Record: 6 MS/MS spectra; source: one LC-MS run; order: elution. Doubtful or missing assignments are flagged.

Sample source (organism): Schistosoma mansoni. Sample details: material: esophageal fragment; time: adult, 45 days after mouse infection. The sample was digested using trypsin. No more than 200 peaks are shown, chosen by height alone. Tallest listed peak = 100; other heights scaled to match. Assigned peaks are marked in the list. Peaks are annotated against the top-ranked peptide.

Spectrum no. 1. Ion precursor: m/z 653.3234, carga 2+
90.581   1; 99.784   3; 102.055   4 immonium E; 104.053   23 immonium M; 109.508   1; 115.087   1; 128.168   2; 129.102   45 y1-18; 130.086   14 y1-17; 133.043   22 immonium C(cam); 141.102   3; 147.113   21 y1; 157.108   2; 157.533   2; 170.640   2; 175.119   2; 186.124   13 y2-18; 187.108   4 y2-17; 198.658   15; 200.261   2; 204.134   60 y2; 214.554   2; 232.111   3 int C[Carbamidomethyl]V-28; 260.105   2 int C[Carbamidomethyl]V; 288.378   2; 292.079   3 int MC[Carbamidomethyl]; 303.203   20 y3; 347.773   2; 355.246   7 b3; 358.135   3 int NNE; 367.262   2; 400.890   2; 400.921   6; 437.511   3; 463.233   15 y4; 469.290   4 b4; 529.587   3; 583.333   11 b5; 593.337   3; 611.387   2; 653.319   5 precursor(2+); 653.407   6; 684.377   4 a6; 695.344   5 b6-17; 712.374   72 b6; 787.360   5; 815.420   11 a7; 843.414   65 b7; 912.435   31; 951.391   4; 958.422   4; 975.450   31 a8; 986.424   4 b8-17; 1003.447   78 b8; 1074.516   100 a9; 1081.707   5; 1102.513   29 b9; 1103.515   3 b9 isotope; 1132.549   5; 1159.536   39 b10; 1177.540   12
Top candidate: RVVNNEMC[Carbamidomethyl]VGK, probability 0.99

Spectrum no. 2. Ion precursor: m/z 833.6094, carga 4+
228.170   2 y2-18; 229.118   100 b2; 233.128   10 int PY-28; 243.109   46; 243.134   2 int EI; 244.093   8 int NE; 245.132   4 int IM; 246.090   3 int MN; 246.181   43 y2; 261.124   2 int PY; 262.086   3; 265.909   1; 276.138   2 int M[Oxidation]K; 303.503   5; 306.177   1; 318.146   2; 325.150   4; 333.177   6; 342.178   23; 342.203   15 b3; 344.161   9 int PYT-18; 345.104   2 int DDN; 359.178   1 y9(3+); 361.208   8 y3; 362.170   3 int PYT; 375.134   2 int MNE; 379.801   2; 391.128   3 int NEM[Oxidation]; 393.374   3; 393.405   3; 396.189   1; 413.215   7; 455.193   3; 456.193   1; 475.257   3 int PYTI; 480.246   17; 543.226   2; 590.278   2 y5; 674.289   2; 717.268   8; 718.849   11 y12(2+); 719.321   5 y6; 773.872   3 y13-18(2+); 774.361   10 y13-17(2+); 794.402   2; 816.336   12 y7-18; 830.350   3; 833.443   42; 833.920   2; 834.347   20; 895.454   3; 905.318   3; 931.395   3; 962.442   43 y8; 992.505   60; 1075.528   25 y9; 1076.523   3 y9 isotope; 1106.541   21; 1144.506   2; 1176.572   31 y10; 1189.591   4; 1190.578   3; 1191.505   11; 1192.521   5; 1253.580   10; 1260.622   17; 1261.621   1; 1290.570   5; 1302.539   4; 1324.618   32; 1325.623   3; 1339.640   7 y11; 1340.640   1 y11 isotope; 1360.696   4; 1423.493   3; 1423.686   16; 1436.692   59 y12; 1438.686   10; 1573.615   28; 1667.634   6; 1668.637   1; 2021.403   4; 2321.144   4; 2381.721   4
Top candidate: VEIMNEM[Oxidation]KSDDDNDDQPYTIKDENDDVK, probability 0.70; VEIM[Oxidation]NEMKSDDDNDDQPYTIKDENDDVK, probability 0.20

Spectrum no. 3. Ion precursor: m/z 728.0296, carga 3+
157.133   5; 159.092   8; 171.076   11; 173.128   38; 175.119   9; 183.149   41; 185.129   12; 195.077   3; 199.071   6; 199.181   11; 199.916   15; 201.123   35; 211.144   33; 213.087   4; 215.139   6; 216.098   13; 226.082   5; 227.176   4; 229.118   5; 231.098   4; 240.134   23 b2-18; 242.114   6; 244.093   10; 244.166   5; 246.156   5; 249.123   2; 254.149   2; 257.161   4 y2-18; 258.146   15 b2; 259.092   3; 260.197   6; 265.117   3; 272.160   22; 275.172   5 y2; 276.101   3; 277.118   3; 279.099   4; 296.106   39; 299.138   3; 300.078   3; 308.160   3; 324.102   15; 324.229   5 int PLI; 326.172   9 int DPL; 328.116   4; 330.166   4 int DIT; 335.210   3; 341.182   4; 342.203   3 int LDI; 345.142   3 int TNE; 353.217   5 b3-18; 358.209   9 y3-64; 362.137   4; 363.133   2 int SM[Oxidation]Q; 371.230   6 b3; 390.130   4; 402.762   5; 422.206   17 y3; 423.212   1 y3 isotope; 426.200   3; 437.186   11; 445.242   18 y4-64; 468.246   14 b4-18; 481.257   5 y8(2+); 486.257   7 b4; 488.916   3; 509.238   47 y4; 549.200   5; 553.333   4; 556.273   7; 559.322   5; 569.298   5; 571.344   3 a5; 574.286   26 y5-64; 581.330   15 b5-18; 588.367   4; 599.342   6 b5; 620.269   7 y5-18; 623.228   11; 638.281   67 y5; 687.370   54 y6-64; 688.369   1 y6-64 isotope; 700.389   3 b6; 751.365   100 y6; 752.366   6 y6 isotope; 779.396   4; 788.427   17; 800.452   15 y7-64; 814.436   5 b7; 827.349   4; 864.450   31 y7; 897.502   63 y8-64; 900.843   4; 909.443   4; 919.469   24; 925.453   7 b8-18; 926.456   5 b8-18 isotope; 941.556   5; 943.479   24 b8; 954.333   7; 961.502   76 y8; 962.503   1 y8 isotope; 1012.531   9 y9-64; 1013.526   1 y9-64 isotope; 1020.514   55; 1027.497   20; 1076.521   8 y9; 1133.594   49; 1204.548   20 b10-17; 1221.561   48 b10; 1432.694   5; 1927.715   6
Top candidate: EKLDITNEYDPLIESM[Oxidation]QK, probability 0.90

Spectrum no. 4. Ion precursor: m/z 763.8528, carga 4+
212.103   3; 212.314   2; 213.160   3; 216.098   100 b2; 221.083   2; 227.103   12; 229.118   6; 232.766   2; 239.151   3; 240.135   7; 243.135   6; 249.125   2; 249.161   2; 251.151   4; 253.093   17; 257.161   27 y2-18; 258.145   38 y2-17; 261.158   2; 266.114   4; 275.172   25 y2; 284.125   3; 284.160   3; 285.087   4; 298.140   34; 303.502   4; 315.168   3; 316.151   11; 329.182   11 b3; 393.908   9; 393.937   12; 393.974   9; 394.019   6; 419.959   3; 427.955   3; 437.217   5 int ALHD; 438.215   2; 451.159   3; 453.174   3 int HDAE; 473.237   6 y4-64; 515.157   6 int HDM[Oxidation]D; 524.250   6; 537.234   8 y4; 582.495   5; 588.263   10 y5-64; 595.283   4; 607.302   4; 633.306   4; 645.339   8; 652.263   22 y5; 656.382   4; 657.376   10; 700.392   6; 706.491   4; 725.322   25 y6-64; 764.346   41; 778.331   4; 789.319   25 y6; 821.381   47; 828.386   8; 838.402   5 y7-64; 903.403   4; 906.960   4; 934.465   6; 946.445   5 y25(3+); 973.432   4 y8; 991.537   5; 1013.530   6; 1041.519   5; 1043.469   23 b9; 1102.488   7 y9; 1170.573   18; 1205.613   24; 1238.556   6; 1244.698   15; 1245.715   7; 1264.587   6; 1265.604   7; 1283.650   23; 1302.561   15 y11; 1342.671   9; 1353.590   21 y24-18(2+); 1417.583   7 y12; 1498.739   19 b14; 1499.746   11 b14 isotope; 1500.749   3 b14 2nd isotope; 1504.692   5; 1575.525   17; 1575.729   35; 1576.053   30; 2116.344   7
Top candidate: SQLEAERDNLASALHDAEEALHDM[Oxidation]DQK, probability 0.90

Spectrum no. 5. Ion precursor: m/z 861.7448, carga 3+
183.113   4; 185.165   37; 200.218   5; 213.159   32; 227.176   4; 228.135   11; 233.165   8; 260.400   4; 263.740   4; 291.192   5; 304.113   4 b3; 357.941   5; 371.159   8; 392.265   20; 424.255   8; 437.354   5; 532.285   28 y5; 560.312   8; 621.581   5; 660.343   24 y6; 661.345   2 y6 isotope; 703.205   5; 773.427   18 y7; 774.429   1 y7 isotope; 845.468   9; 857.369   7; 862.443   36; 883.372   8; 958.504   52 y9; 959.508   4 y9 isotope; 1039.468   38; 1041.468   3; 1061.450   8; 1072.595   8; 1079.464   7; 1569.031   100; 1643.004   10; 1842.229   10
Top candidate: TSDFEDKLDDAQFLNALQSGVNR, probability 0.60

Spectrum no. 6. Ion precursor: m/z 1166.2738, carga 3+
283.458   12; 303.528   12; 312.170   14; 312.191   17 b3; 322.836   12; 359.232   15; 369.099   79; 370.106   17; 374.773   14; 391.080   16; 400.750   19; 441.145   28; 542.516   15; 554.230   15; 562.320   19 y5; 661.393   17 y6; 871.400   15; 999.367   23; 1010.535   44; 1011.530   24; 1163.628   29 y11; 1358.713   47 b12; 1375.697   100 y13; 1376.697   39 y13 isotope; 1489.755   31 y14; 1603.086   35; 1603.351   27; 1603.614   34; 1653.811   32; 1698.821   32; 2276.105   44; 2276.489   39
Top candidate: TPILPSHLLEQEFQNLFNPDTSNSIVTQSVK, probability 0.60